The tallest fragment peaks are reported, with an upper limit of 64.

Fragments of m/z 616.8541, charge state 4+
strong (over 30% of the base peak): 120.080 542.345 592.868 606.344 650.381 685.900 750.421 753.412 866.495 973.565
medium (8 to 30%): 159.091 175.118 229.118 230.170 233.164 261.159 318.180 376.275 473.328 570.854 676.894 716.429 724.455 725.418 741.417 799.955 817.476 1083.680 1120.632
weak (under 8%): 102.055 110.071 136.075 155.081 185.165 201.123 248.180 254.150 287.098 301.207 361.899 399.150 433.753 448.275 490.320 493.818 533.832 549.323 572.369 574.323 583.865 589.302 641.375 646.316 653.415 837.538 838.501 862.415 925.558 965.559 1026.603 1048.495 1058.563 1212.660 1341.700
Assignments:
376.275: y1
493.818: y7++
1083.680: y8
542.345: y8++
361.899: y8+++
592.868: y9++
650.381: y10++
685.900: y11++
750.421: y12++
799.955: y13++
301.207: b1
448.275: b2
549.323: b3
606.344: b4
753.412: b5
866.495: b6
965.559: b7
572.369: y3-NH3
533.832: y8-NH3++
583.865: y9-H2O++
641.375: y10-H2O++
676.894: y11-H2O++
741.417: y12-H2O++
725.418: a5
838.501: a6
155.081: internal PG
201.123: internal VE-CO
229.118: internal VE
233.164: internal FI-CO
254.150: internal PGV
261.159: internal FI
318.180: internal GFI
102.055: immonium E
120.080: immonium F
230.170: whole tag
First choice: [+229.1629]-AFTGFIVEADTPGVQIGRK[+229.1629] (99%)
Chemical formula: C107[13C]8H184N26[15N]2O31; Monoisotopic mass: 2463.3891 Da; Intensity explained: 75%; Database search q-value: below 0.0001; Protein match: Medium-chain specific acyl-CoA dehydrogenase, mitochondrial (ALDH1A3, A0ABI7Y1A1); Residues: 278-296; Protein's organism: Felis catus

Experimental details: Organism(s): Felis catus. Conditions of this sample: material: kidney cortex. The peptides result from digestion with trypsin. Instrument = Orbitrap Fusion Lumos.